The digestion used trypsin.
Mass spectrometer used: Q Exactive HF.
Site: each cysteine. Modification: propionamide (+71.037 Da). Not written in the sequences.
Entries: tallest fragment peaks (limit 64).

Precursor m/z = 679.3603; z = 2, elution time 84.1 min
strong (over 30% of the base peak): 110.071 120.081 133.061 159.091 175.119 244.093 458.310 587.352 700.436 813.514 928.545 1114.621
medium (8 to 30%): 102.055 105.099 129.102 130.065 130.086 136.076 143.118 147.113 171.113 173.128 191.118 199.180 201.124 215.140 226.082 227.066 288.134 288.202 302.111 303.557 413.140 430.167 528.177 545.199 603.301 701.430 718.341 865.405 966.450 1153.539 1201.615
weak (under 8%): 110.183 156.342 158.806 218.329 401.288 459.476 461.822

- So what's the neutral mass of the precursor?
  It is 1356.706 Da, since (m/z − 1.00728) × 2 gives that value.

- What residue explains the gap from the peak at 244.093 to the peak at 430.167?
  Here the gap is 186.074, a match for tryptophan (W) with its residue mass of 186.079.

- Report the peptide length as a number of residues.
  Its length is 11 residues.

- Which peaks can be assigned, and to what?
  m/z 175.119: y(1) +R
m/z 288.202: y(2) +I
m/z 401.288: y(3) +L
m/z 458.310: y(4) +G
m/z 587.352: y(5) +E
m/z 700.436: y(6) +I
m/z 813.514: y(7) +I
m/z 928.545: y(8) +D
m/z 1114.621: y(9) +W
m/z 244.093: b(2) +DQ
m/z 430.167: b(3) +W
m/z 545.199: b(4) +D
m/z 226.082: b(2)-H2O
m/z 227.066: b(2)-NH3
m/z 528.177: b(4)-NH3
m/z 143.118: int(GL-CO)
m/z 171.113: int(GL)
m/z 302.111: int(WD)
m/z 102.055: imm. E
m/z 159.091: imm. W

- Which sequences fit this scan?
  DQWDIIEGLIR
Posterior probability: 0.99

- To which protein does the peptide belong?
  2,4-dienoyl-CoA reductase [(3E)-enoyl-CoA-producing], mitochondrial (DECR1, A0A3Q1LNW7), residues 314 to 324.

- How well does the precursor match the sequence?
  The calculated m/z comes out at 679.3592, for an error of +1.7 ppm.

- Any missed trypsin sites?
  No, none.

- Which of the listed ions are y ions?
  y1, y2, y3, y4, y5, y6, y7, y8 and y9.